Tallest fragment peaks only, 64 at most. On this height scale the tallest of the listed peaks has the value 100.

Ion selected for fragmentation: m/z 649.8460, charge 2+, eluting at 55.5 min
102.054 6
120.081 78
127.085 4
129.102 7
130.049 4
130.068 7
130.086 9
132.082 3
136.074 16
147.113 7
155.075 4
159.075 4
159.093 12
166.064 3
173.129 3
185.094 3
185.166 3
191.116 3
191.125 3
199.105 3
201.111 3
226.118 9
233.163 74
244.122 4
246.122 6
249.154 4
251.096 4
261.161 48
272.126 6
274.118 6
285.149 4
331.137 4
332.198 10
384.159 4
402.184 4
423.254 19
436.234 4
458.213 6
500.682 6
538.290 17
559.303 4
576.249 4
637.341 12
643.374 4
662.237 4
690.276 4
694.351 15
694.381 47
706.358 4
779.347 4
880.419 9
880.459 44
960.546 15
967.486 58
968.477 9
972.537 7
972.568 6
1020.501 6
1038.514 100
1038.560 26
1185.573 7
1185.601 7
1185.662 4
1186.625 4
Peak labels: 147.113 [y1], 538.290 [y4], 694.381 [y6], 880.459 [y7], 967.486 [y8], 1185.601 [y10], 261.161 [b2], 332.198 [b3], 129.102 [y1-18], 130.086 [y1-17], 233.163 [a2], 159.075 [internal AS], 272.126 [internal GVD], 274.118 [internal SW], 120.081 [immonium F], 136.074 [immonium Y], 159.093 [immonium W]
Leading candidate: LFASWGVDYLK 99%
Modified residues: none
Precursor mass error: +5.2 ppm
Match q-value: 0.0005
Neutral mass: 1297.677 Da
Order not fixed by the main ion series: G6-V7, D8-L10

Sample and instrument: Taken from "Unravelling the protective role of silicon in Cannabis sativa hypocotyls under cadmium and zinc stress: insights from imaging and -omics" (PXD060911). Sampled organism(s): Cannabis sativa. The study asks how cadmium and zinc stress affect bast fibre formation in young hemp hypocotyls, and whether silicon protects against them. Plants were grown as control, silicon alone, cadmium, cadmium plus silicon, zinc, and zinc plus silicon, with 4 biological replicates each. Hypocotyl cell wall proteins were extracted in fractions and analysed by proteomics alongside microscopy. Conditions of this sample: material: hypocotyl; treatment: cadmium + silicon. Peptides were generated by digestion with trypsin. The spectra come from TripleTOF 6600, and fragmentation was by CID.